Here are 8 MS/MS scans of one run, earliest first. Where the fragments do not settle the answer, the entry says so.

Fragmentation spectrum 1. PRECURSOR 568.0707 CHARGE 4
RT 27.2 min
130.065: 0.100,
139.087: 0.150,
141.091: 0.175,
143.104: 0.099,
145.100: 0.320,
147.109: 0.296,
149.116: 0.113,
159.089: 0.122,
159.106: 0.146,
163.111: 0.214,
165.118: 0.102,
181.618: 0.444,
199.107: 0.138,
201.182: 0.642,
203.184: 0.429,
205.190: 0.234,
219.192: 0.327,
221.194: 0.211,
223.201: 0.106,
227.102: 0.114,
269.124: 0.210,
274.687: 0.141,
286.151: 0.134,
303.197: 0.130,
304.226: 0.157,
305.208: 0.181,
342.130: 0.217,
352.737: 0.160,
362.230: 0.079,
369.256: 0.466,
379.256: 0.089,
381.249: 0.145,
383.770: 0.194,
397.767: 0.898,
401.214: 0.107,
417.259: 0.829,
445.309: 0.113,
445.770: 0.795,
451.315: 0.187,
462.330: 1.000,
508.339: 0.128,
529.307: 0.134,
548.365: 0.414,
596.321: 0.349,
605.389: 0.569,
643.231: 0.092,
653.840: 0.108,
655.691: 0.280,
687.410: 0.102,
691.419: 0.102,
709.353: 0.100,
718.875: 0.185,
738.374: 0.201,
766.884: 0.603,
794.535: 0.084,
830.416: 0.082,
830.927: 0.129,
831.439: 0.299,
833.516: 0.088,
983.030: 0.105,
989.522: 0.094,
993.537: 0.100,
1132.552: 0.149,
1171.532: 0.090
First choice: none found
Measured neutral mass: 2268.254 Da

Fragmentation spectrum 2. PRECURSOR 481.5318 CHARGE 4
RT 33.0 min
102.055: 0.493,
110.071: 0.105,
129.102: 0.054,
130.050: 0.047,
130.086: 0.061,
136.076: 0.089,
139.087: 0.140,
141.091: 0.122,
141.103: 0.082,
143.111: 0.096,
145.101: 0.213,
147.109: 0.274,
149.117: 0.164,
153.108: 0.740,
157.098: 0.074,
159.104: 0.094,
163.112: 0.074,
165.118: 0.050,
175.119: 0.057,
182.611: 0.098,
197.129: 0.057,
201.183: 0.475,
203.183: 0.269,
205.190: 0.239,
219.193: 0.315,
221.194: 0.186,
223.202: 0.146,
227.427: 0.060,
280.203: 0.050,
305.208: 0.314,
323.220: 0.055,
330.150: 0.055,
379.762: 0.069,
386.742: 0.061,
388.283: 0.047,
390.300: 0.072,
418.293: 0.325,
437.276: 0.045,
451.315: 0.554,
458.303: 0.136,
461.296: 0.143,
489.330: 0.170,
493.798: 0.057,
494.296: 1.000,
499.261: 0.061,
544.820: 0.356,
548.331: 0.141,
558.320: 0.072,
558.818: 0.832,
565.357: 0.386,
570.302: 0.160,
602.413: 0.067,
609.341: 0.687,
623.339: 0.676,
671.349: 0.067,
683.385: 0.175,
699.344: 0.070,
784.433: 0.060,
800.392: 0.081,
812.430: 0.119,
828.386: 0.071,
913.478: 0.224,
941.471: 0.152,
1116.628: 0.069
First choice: [+304.2054]-LAIRNDEELNK[+304.2054], almost certain, 99%
Modified residues: an iTRAQ 8-plex tag on the N-terminus and an iTRAQ 8-plex tag on K11; Error: -3.4 ppm; Explained intensity: 39%; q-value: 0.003; Measured neutral mass: 1922.098 Da; Order not shown by the fragments: N5-D6
Fragment matches:
  494.296 b6²⁺
  558.818 b7²⁺
  623.339 b8²⁺
  451.315 y1
  102.055 immonium E
  565.357 y2
  418.293 b1
  489.330 b2
  548.331 y2-NH3
  390.300 a1
  379.762 b4²⁺
  1116.628 b7
  602.413 b3
  499.261 int(IRND)

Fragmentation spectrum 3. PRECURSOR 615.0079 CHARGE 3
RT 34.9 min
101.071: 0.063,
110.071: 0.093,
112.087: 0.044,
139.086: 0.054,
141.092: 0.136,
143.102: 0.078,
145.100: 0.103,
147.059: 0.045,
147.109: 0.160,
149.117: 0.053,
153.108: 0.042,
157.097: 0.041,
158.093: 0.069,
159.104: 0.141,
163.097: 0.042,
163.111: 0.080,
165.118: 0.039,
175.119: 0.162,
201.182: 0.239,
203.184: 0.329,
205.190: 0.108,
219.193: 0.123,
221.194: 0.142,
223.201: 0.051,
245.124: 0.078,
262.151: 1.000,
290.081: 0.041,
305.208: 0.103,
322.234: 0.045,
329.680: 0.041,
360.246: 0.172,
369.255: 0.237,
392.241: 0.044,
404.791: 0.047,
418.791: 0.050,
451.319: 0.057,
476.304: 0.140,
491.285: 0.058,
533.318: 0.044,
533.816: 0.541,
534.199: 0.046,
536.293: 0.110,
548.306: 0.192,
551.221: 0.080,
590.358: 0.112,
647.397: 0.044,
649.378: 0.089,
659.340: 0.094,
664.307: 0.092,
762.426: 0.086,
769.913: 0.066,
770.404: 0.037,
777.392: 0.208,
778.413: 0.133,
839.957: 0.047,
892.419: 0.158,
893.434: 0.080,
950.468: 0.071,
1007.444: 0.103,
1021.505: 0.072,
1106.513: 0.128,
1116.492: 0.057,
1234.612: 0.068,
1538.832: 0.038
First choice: [+304.2054]-K[+304.2054]VDDIIC[+71.0371]DSR, more likely than not, 75%
Measured neutral mass: 1842.002 Da
Fragment matches:
  262.151 y2
  533.816 b4²⁺
  369.255 b1²⁺
  777.392 y6
  175.119 y1
  892.419 y7
  476.304 b3²⁺
  1106.513 y9
  590.358 b5²⁺
  1007.444 y8
  664.307 y5
  551.221 y4
  245.124 y2-NH3
  158.093 y1-NH3
  418.791 b2²⁺
  534.199 y4-NH3
  112.087 immonium R-NH3
  290.081 int(C[+71.0371]D)

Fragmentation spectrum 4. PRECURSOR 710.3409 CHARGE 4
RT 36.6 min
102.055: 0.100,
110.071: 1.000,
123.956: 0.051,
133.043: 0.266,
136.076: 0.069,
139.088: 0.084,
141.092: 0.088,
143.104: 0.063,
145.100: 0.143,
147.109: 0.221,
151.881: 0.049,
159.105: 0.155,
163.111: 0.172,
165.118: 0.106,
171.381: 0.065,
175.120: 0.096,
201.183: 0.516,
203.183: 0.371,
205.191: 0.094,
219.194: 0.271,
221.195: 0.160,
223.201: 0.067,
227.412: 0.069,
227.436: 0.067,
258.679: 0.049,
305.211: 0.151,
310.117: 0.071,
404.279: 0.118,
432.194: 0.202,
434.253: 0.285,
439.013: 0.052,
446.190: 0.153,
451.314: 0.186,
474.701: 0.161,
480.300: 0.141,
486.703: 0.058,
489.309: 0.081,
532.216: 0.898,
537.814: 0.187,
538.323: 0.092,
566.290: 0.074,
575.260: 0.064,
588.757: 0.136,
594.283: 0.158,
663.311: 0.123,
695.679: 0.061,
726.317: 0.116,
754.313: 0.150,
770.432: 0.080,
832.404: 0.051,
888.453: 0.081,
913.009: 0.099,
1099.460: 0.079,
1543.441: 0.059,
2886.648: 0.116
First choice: [+304.2054]-EC[+57.0215]C[+57.0215]HGDLLEC[+57.0215]ADDRAD[-18.0106]LAK[+304.2054], about even, 60%; or [+304.2054]-EC[+57.0215]C[+57.0215]HGDLLEC[+57.0215]ADD[-18.0106]RADLAK[+304.2054], less likely, 25%
Measured neutral mass: 2837.334 Da
Fragment matches for the leading candidate:
  110.071 immonium H
  532.216 b6²⁺
  434.253 b1
  133.043 immonium C(cam)
  537.814 y7²⁺
  451.314 y1
  474.701 b5²⁺
  594.283 b2
  446.190 b4²⁺
  305.211 cleaved tag
  754.313 b3
  480.300 y6²⁺
  588.757 b7²⁺
  726.317 a3
  102.055 immonium E
  888.453 y13²⁺
  566.290 a2
  695.679 y16³⁺

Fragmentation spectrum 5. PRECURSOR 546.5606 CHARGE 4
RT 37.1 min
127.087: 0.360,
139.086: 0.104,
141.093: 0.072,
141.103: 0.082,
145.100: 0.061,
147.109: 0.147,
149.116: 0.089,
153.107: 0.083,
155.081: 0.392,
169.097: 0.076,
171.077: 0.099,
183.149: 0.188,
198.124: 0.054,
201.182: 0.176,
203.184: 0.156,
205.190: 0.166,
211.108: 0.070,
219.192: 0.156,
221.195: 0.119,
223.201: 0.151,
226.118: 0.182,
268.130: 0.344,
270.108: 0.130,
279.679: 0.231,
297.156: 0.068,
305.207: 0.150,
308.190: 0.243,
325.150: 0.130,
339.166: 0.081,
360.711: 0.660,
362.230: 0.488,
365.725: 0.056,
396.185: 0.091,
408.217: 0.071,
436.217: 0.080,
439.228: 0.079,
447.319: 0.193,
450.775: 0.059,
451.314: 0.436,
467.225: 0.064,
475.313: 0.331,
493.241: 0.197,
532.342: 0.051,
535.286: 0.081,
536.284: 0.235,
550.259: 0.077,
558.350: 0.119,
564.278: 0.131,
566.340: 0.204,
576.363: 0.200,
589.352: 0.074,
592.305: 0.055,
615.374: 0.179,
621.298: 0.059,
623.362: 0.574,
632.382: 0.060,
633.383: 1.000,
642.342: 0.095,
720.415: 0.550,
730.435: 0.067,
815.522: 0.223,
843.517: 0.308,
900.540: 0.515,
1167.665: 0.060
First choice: [+304.2054]-GLTGPIGPP[+15.9949]GPAGAPGDK[+304.2054], more likely than not, 65%
Measured neutral mass: 2182.213 Da
Fragment matches:
  633.383 b4
  360.711 y4²⁺
  623.362 y3
  720.415 y4
  900.540 b7
  362.230 b1
  451.314 y1
  155.081 int(GP)
  127.087 int(GP-CO)
  268.130 int(GPP[+15.9949])
  475.313 b2
  843.517 b6
  815.522 a6
  566.340 y2
  576.363 b3
  493.241 int(PP[+15.9949]GPAG)
  447.319 a2
  226.118 int(GPA)
  615.374 b4-H2O
  270.108 int(PGD)
  325.150 int(GPP[+15.9949]G)
  558.350 b3-H2O
  171.077 int(P[+15.9949]G)
  642.342 y11²⁺
  396.185 int(P[+15.9949]GPAG)
  141.103 int(PA-CO)
  339.166 int(P[+15.9949]GPA)
  535.286 int(PIGPP[+15.9949]G)
  436.217 int(PP[+15.9949]GPA)
  169.097 int(PA)
  211.108 int(PP[+15.9949])
  297.156 int(PAGA)
  730.435 b5
  467.225 int(P[+15.9949]GPAGA)
  1167.665 b10

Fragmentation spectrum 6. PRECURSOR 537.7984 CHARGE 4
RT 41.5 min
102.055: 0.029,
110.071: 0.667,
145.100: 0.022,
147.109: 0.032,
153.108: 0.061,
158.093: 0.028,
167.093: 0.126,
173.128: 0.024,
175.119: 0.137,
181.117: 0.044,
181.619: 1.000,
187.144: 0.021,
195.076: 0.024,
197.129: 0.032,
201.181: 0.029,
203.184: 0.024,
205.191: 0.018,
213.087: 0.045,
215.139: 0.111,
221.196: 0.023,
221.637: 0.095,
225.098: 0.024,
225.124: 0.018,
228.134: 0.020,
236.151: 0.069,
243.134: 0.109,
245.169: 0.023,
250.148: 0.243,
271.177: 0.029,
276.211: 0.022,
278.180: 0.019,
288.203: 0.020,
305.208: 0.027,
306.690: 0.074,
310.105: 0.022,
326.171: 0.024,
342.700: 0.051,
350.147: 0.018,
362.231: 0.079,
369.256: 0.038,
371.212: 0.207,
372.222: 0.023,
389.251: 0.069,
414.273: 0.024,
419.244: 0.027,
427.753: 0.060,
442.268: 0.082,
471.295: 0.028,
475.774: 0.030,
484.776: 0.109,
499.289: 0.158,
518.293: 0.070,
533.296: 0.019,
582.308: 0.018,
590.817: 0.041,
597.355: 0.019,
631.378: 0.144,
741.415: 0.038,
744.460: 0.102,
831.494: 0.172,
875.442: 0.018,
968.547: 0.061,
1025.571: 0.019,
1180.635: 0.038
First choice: [+304.2054]-H[+57.0215]LEINPDHSIIETLR, about even, 50%; or [+304.2054]-HLE[+57.0215]INPDHSIIETLR, less likely, 25%
Measured neutral mass: 2147.164 Da
Fragment matches for the leading candidate:
  110.071 immonium H
  250.148 b1²⁺
  371.212 b3²⁺
  831.494 y7
  499.289 b1
  631.378 y5
  175.119 y1
  215.139 int(TL)
  243.134 int(LE)
  484.776 b5²⁺
  744.460 y6
  306.690 b2²⁺
  518.293 y4
  389.251 y3
  968.547 b5
  427.753 b4²⁺
  213.087 int(PD)
  590.817 b7²⁺
  741.415 b3
  1180.635 b7
  197.129 int(TL-H2O)
  475.774 b5-H2O²⁺
  102.055 immonium E
  271.177 y2-NH3
  471.295 a1
  158.093 y1-NH3
  225.098 int(HS)
  372.222 y3-NH3
  187.144 int(TL-CO)
  288.203 y2
  228.134 int(IN)
  533.296 b6²⁺
  582.308 b7-NH3²⁺
  350.147 int(PDH)
  225.124 int(LE-H2O)

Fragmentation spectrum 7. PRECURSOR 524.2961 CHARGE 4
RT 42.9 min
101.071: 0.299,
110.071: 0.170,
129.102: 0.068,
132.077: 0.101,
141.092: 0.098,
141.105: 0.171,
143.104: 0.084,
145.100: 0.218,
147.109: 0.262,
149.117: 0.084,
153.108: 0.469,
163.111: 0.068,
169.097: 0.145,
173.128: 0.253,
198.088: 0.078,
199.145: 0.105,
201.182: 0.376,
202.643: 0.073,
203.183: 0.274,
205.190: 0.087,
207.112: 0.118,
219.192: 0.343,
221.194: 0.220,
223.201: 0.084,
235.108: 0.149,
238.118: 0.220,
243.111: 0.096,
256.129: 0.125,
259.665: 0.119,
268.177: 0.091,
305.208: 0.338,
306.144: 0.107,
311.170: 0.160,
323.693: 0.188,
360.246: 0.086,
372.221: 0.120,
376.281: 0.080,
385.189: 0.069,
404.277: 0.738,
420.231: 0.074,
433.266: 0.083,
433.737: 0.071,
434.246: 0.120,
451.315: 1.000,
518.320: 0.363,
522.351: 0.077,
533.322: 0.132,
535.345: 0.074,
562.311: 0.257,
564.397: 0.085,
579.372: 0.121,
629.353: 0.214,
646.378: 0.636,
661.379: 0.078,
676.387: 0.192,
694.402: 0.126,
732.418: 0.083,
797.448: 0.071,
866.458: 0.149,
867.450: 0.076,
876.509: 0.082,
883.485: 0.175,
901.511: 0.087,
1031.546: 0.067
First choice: no reliable match
Measured neutral mass: 2093.155 Da

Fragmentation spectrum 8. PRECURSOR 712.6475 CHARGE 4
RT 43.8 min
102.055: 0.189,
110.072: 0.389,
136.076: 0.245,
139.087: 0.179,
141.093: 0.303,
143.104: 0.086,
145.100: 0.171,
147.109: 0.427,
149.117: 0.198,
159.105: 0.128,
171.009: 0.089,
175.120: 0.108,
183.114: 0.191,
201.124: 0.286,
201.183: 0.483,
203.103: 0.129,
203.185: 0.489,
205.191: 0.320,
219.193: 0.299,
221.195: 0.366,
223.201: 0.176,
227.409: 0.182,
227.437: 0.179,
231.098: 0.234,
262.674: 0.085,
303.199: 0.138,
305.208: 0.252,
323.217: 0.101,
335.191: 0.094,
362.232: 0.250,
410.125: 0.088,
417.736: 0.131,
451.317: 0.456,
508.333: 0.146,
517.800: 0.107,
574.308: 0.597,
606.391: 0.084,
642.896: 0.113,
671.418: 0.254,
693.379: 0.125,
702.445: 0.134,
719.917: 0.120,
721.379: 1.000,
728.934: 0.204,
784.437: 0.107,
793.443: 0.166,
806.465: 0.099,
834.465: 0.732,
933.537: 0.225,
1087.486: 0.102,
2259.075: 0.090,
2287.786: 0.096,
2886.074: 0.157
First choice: [+304.2054]-GPDFLVTEVEN[+0.9840]GGSLGSK[+304.2054]K[+304.2054], highly likely, 90%
Modified residues: an iTRAQ 8-plex tag on the N-terminus, deamidation on N11, an iTRAQ 8-plex tag on K18 and an iTRAQ 8-plex tag on K19; Error: -6.5 ppm; Explained intensity: 37%; Measured neutral mass: 2846.561 Da; Order not shown by the fragments: P2-D3, T7-V9, G13-K18
Fragment matches:
  721.379 b4
  834.465 b5
  574.308 b3
  451.317 y1
  671.418 y8²⁺
  362.232 b1
  933.537 b6
  728.934 y9²⁺
  102.055 immonium E
  793.443 y10²⁺
  719.917 y9-H2O²⁺
  642.896 y7²⁺
  784.437 y10-H2O²⁺
  806.465 a5

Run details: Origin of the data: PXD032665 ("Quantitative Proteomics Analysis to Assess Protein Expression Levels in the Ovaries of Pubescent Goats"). Sample from Capra hircus. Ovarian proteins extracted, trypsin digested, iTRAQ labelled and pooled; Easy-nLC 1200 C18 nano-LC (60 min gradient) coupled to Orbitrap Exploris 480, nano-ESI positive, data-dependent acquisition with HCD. Conditions of this sample: strain: Anhui white goat; material: ovary; itraq mix: prepubertal and pubertal ovaries. Proteins were proteolysed with trypsin.